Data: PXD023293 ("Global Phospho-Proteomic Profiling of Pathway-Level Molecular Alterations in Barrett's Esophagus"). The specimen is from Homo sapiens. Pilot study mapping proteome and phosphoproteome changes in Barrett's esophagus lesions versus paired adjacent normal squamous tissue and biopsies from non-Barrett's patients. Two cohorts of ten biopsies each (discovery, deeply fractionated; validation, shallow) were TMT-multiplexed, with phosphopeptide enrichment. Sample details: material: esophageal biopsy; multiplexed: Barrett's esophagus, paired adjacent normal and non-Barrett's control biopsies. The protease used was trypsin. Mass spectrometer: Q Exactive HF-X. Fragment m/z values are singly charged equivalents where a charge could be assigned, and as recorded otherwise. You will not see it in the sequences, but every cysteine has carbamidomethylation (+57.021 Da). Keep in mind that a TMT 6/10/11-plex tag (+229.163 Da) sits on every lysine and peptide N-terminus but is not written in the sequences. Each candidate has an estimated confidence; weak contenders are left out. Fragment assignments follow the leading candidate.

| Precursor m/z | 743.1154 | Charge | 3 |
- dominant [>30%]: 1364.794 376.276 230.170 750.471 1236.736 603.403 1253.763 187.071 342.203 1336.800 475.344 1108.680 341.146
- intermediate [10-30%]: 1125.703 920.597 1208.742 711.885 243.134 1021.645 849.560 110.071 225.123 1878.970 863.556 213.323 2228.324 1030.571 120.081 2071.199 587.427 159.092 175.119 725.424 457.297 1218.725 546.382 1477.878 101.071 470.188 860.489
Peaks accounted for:
- y1, 376.276
- y2, 475.344
- y3, 546.382
- y4, 603.403
- y5, 750.471
- y6, 863.556
- b1, 587.427
- b3, 849.560
- b4, 920.597
- b5, 1021.645
- b6, 1108.680
- b7, 1236.736
- b8, 1364.794
- b9, 1477.878
- b7-18, 1218.725
- a7, 1208.742
- a8, 1336.800
- immonium Q, 101.071
- immonium F, 120.081
- intact tag, 230.170
ID: KVYATSQQIFGAVK (almost certain, 99%)
Modifications: only the fixed ones | Mass error: -4.5 ppm | Intensity explained: 63% | Backbone bonds with an ion: 12 of 13 | Taxon: Homo sapiens